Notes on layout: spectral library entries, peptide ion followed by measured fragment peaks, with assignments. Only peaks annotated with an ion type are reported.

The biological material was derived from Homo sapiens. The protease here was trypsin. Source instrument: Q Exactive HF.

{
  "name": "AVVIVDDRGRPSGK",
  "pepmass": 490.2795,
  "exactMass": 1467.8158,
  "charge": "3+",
  "data": [[129.103, 14, "y1-18"], [130.086, 7, "y1-17"], [143.118, 71, "a2"], [147.113, 7, "y1"], [171.113, 30, "b2"], [185.165, 18, "internal VI-28"], [213.160, 6, "internal VI"], [270.181, 6, "b3"], [379.225, 19, "y7^2"], [428.225, 5, "y8-17^2"], [436.739, 31, "y8^2"], [494.250, 3, "y9^2"], [534.778, 2, "y10-18^2"], [535.276, 2, "y10-17^2"], [543.788, 25, "y10^2"], [591.321, 3, "y11-18^2"], [591.817, 7, "y11-17^2"], [600.329, 41, "y11^2"], [640.860, 9, "y12-18^2"], [641.356, 12, "y12-17^2"], [649.862, 100, "y12^2"], [699.391, 2, "y13^2"], [970.466, 2, "y9-17"], [1069.530, 2, "y10-17"]]
}
Match confidence: 0.99

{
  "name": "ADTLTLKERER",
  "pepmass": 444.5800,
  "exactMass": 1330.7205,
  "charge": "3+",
  "data": [[159.076, 26, "a2"], [175.119, 41, "y1"], [187.071, 25, "b2"], [288.120, 10, "b3"], [359.204, 11, "y5^2"], [415.747, 21, "y6^2"], [457.265, 4, "y7-18^2"], [457.757, 12, "y7-17^2"], [466.269, 100, "y7^2"], [513.805, 10, "y8-18^2"], [522.812, 63, "y8^2"], [564.330, 9, "y9-18^2"], [564.825, 10, "y9-17^2"], [572.282, 9, "y4-17"], [573.336, 94, "y9^2"], [621.841, 28, "y10-18^2"], [630.850, 56, "y10^2"], [700.370, 11, "y5-17"]]
}
Match confidence: 0.99

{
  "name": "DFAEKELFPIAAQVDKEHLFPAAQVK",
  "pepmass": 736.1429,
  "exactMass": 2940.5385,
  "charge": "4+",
  "data": [[101.071, 15, "imm(Q)"], [110.072, 22, "imm(H)"], [120.081, 100, "imm(F)"], [129.102, 29, "y1-18"], [130.086, 5, "y1-17"], [147.112, 11, "y1"], [183.149, 36, "internal PI-28"], [200.103, 5, "internal AQ"], [211.144, 17, "internal PI"], [235.107, 50, "a2"], [240.134, 10, "internal PAA"], [246.182, 10, "y2"], [258.144, 6, "internal EK"], [263.102, 23, "b2"], [271.140, 6, "internal AAQ"], [282.180, 16, "internal PIA"], [307.186, 15, "y6^2"], [334.138, 11, "b3"], [356.229, 5, "y3-18"], [368.191, 16, "internal PAAQ"], [445.275, 11, "y4"], [463.180, 6, "b4"], [467.259, 5, "internal PAAQV"], [490.741, 5, "b8^2"], [518.297, 15, "internal KELF"], [539.264, 13, "b9^2"], [591.279, 5, "b5"], [613.367, 78, "y6"], [634.358, 10, "y11^2"], [654.697, 11, "y18^3"], [690.351, 16, "b18^3"], [691.876, 5, "y12^2"], [720.321, 21, "b6"], [741.404, 16, "y13^2"], [760.438, 30, "y7"], [796.919, 10, "y14-17^2"], [805.425, 11, "y14^2"], [833.406, 38, "b7"], [840.958, 19, "y15^2"], [873.516, 13, "y8"], [876.473, 46, "y16^2"], [933.011, 11, "y17^2"], [962.458, 6, "b8-18"], [980.475, 62, "b8"], [1010.568, 11, "y9"]]
}
Match confidence: 0.99

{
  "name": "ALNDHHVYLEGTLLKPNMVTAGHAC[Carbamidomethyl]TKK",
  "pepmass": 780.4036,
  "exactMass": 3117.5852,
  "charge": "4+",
  "data": [[110.072, 35, "imm(H)"], [129.102, 100, "y1-18"], [130.087, 22, "y1-17"], [136.076, 30, "imm(Y)"], [147.113, 28, "y1"], [157.134, 37, "a2"], [185.128, 13, "b2"], [212.103, 23, "internal PN"], [242.187, 14, "internal LK"], [254.151, 12, "internal GTL-18"], [272.160, 7, "internal GTL"], [343.145, 25, "internal PNM"], [372.695, 8, "y6^2"], [385.246, 6, "internal GTLL"], [394.195, 11, "b7^2"], [401.205, 14, "y7^2"], [442.215, 10, "internal PNMV"], [475.729, 41, "b8^2"], [487.254, 8, "y9^2"], [532.272, 27, "b9^2"], [536.280, 9, "y4"], [551.258, 10, "b5"], [596.794, 30, "b10^2"], [607.323, 24, "y5"], [625.304, 12, "b11^2"], [666.823, 53, "b12-18^2"], [667.316, 37, "b12-17^2"], [675.826, 12, "b12^2"], [688.315, 37, "b6"], [698.841, 7, "y13-18^2"], [707.850, 62, "y13^2"], [771.893, 27, "y14^2"], [772.395, 31, "y14^2 isotope"], [787.384, 37, "b7"], [801.403, 34, "y7"], [828.444, 7, "y15^2"], [872.440, 12, "y8"], [950.448, 28, "b8"], [973.478, 57, "y9"], [1028.529, 26, "y19^2"], [1063.539, 12, "b9"], [1414.680, 44, "y13"]]
}
Match confidence: 0.99

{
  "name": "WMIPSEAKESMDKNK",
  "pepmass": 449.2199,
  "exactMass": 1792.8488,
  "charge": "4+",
  "data": [[102.055, 15, "imm(E)"], [104.053, 6, "imm(M)"], [129.102, 100, "y1-18"], [130.086, 5, "y1-17"], [147.112, 10, "y1"], [159.092, 45, "imm(W)"], [244.129, 5, "y2-17"], [261.155, 16, "y2"], [290.137, 11, "a2"], [296.122, 5, "internal PSE-18"], [314.134, 5, "internal PSE"], [318.125, 5, "b2"], [389.249, 4, "y3"], [455.220, 13, "y12^3"], [504.277, 4, "y4"], [581.280, 3, "y10-18^2"], [633.802, 13, "y11^2"], [635.312, 3, "y5"], [682.331, 22, "y12^2"], [722.352, 4, "y6"], [851.385, 10, "y7"], [979.482, 3, "y8"], [1050.517, 3, "y9"]]
}
Match confidence: 0.99